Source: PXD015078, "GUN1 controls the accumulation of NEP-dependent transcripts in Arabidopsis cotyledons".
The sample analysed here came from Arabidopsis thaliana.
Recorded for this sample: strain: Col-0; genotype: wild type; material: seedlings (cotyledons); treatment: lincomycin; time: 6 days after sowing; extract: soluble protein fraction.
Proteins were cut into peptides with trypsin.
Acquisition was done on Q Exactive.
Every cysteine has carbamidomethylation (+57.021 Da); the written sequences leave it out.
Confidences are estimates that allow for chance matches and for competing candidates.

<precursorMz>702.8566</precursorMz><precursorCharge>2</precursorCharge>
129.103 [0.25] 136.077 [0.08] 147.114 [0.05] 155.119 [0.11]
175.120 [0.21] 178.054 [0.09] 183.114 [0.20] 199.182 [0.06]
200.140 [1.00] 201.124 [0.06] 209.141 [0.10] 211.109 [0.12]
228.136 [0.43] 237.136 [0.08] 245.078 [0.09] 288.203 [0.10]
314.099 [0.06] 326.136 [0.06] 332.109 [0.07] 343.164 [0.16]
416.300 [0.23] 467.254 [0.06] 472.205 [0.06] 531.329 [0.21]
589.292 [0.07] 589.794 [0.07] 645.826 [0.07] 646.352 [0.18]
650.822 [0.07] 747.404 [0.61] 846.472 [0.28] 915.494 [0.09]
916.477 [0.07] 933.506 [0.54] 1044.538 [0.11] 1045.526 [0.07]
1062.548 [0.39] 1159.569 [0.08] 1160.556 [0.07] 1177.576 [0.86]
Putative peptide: NLDESVTDDKLR
How sure: secure, 99%
Also possible: none
PTMs: none
Elemental formula: C57H97N17O24
Mass error: +6.7 ppm
Intensity explained: 88%
Order not shown by the fragments: none
Peak labels: 175.12 (y1); 288.20 (y2); 416.30 (y3); 531.33 (y4); 646.35 (y5); 747.40 (y6); 846.47 (y7); 933.51 (y8); 467.25 (y8^2); 1062.55 (y9); 1177.58 (y10); 589.29 (y10^2); 645.83 (y11^2); 228.14 (b2); 343.16 (b3); 472.21 (b4); 915.49 (y8-H2O); 916.48 (y8-NH3); 1044.54 (y9-H2O); 1045.53 (y9-NH3); 1159.57 (y10-H2O); 1160.56 (y10-NH3); 211.11 (b2-NH3); 326.14 (b3-NH3); 200.14 (a2); 183.11 (internal VT-H2O); 201.12 (internal VT); 245.08 (internal DE); 314.10 (internal DES-H2O); 332.11 (internal DES); 589.79 (y10^2 M+1)